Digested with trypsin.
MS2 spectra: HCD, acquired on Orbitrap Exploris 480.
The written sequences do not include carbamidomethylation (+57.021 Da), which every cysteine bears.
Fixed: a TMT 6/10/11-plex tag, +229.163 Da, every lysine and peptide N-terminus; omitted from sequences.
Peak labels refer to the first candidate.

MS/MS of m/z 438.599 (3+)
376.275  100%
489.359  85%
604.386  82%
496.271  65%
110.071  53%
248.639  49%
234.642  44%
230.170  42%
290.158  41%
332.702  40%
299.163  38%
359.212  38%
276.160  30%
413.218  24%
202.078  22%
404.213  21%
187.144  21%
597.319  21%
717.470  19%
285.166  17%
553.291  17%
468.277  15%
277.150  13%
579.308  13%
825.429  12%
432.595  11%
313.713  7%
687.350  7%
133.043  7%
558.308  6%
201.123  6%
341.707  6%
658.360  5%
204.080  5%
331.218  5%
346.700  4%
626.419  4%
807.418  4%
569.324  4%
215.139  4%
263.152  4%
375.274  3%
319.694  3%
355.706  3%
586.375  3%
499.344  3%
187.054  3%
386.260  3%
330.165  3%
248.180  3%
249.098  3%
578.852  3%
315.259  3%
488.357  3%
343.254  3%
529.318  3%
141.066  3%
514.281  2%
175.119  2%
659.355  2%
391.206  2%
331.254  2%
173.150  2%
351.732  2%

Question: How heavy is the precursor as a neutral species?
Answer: That works out to 1312.775 Da: (m/z − 1.00728) × 3.

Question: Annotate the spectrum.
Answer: 376.275 [y1 +K] | 489.359 [y2 +I] | 604.386 [y3 +D] | 717.470 [y4 +L] | 359.212 [b1 +E] | 496.271 [b2 +H] | 248.639 [b2 2+] | 597.319 [b3 +T] | 299.163 [b3 2+] | 355.706 [b4 2+ +L] | 825.429 [b5 +D] | 413.218 [b5 2+] | 586.375 [y3-H2O] | 579.308 [b3-H2O] | 290.158 [b3-H2O 2+] | 346.700 [b4-H2O 2+] | 807.418 [b5-H2O] | 404.213 [b5-H2O 2+] | 331.218 [a1] | 468.277 [a2] | 569.324 [a3] | 432.595 [prec-H2O 3+] | 187.144 [internal TL-CO] | 215.139 [internal TL] | 330.165 [internal TLD] | 110.071 [immonium H] | 230.170 [cleaved tag]

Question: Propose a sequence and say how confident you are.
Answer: EHTLDIK, probability 99%

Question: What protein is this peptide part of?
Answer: L-lysine-epsilon aminotransferase (EU348_22120, A0A411DTT3, Chryseobacterium indologenes), residues 2 to 8.

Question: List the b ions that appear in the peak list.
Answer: b1, b2, b3, b4 and b5.